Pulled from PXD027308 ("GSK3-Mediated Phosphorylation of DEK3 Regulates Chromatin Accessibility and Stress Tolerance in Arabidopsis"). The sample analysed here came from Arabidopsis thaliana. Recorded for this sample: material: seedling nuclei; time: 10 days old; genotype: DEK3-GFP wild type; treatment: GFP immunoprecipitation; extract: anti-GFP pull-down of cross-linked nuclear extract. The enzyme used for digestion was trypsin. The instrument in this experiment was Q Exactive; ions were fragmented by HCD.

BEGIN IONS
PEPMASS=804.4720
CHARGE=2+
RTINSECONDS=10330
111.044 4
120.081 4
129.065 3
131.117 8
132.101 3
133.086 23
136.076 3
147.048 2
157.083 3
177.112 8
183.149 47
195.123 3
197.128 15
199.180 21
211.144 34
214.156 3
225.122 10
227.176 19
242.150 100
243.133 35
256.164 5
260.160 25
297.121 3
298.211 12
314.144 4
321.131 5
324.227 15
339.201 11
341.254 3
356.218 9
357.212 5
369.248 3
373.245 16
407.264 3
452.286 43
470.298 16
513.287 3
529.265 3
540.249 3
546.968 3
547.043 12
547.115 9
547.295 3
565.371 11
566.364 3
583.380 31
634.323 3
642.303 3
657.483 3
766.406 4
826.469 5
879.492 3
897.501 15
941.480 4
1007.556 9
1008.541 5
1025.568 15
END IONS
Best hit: IIAATIENAQPILQI
Match probability: 0.99
Molecular formula: C73H126N18O22
Monoisotopic mass: 1606.9294 Da
Matched intensity: 78%
Bonds covered: 11 of 14
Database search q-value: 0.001
From protein: Keratin, type I cytoskeletal 16 (KRT16, P08779)
Residues: 178-192
Protein's organism: Homo sapiens
Peptide ends: one end was not made by the enzyme
Assignments:
mz,ion
132.101,y1
183.149,internal PI-CO
199.180,a2
211.144,internal PI
227.176,b2
242.150,y2-H2O
243.133,y2-NH3
256.164,internal IAA
260.160,y2
298.211,b3
314.144,internal NAQ
324.227,internal PIL
339.201,internal QPI
341.254,a4
356.218,y3-NH3
357.212,internal IAAT
369.248,b4
373.245,y3
452.286,b5-H2O
470.298,b5
565.371,b6-H2O
566.364,y5-NH3
583.380,b6
826.469,b8
879.492,b9-H2O
897.501,b9
1007.556,b10-H2O
1008.541,b10-NH3
1025.568,b10